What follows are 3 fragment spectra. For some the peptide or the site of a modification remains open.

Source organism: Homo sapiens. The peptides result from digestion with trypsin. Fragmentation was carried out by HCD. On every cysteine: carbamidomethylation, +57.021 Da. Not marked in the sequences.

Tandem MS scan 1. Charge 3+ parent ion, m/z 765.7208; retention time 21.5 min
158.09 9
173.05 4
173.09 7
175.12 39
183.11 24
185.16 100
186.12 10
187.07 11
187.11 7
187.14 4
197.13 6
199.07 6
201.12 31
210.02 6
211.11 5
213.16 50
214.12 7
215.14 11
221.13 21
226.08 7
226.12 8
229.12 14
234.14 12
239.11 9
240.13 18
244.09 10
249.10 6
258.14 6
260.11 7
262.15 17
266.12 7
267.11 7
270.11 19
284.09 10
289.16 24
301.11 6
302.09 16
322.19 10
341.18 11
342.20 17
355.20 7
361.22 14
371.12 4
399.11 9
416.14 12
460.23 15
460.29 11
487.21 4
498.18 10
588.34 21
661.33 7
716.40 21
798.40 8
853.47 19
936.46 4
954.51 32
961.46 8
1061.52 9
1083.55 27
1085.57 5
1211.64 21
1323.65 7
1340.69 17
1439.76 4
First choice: LVEVN[Deamidated]GENVEKETHQQVVSR - 85%; LVEVNGEN[Deamidated]VEKETHQQVVSR - 15%
The site of the modification is ambiguous.
Modified residues: deamidation on N5
Annotated peaks (top candidate): 175.12 y1, 262.15 y2, 361.22 y3, 460.29 y4, 588.34 y5, 716.40 y6, 853.47 y7, 954.51 y8, 1083.55 y9, 1211.64 y10, 1340.69 y11, 1439.76 y12, 213.16 b2, 342.20 b3, 158.09 y1-NH3, 1323.65 b12-H2O, 185.16 a2, 173.05 int(N[Deamidated]G), 186.12 int(NV-CO), 187.07 int(GE), 187.11 int(VS), 201.12 int(VE-CO), 211.11 int(VE-H2O), 214.12 int(NV), 226.08 int(EN-H2O), 229.12 int(VE), 239.11 int(TH), 240.13 int(EK-H2O), 244.09 int(EN), 258.14 int(EK), 266.12 int(HQ), 301.11 int(GEN)

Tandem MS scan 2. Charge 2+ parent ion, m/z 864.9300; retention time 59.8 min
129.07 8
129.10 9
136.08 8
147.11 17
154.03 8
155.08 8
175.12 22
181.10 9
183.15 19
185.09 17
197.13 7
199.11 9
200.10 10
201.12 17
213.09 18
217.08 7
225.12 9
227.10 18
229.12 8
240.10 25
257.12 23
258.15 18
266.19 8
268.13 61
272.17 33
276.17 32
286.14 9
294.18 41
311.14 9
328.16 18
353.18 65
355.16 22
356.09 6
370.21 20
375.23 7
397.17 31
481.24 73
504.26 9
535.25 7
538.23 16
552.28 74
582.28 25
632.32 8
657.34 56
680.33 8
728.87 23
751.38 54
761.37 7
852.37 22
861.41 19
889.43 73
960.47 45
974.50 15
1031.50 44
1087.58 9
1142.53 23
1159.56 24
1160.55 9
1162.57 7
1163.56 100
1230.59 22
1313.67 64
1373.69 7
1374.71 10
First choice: QLQQAQAAGAEQEVEK at M+1 - 85%
Modified residues: none
Annotated peaks: 147.11 y1, 375.23 y3, 504.26 y4, 632.32 y5, 761.37 y6, 889.43 y8, 960.47 y9, 1031.50 y10, 1159.56 y11, 1230.59 y12, 370.21 b3, 129.10 y1-H2O, 258.15 y2-H2O, 1142.53 y11-NH3, 225.12 b2-NH3, 353.18 b3-NH3, 481.24 b4-NH3, 552.28 b5-NH3, 680.33 b6-NH3, 751.38 b7-NH3, 200.10 int(AAG), 328.16 int(QQA)

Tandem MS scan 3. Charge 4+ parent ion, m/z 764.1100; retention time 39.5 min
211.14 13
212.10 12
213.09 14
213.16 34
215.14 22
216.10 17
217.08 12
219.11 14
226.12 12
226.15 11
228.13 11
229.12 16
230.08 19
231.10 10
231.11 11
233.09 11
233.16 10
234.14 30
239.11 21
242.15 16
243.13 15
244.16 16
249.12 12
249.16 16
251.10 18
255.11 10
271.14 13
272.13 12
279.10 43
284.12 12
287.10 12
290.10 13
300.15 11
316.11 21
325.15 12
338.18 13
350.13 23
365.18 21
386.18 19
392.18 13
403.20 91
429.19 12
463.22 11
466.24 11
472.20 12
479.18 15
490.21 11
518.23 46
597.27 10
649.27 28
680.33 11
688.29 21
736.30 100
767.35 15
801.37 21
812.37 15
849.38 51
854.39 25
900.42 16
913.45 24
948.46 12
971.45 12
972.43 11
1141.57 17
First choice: VLYDAELSQMQTHVSDTSVVLSMDNNR at M+1 - 75%; VLYDAELSQ[Deamidated]MQTHVSDTSVVLSMDNNR - 5%; VLYDAELSQMQ[Deamidated]THVSDTSVVLSMDNNR - 5%
Annotated peaks (top candidate): 403.20 y3, 518.23 y4, 649.27 y5, 736.30 y6, 849.38 y7, 948.46 y8, 213.16 b2, 272.13 y2-NH3, 386.18 y3-NH3, 900.42 b16-H2O^2, 316.11 int(DAE), 338.18 int(THV), 350.13 int(YDA), 392.18 int(LYD), 429.19 int(DAEL), 463.22 int(LYDA), 466.24 int(QTHV), 479.18 int(YDAE)